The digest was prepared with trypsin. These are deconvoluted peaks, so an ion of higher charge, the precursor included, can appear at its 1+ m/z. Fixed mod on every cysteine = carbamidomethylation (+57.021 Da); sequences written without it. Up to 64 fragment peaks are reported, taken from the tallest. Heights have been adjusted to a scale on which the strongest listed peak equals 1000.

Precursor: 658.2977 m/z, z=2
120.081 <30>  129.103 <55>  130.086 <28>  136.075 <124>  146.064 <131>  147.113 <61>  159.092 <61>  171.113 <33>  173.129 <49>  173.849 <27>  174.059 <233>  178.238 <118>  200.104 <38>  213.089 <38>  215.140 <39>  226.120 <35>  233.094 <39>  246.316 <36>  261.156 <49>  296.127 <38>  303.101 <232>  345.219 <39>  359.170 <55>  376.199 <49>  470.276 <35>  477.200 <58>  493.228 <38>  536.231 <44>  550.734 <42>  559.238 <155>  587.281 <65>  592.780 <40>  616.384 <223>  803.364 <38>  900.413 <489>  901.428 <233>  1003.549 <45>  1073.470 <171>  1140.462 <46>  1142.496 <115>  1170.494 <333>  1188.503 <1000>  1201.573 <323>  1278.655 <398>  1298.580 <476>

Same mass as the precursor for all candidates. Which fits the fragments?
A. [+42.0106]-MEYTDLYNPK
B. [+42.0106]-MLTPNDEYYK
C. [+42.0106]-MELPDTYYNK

C; [+42.0106]-MELPDTYYNK.

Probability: 0.99
Fragment assignments: y7 = 900.413 | b1 = 174.059 | b2 = 303.101 | a1 = 146.064 | Y immonium = 136.075 | y4 = 587.281 | y1 = 147.113 | internal PDTY = 477.200 | y1-H2O = 129.103 | y2 = 261.156 | y6 = 803.364 | y1-NH3 = 130.086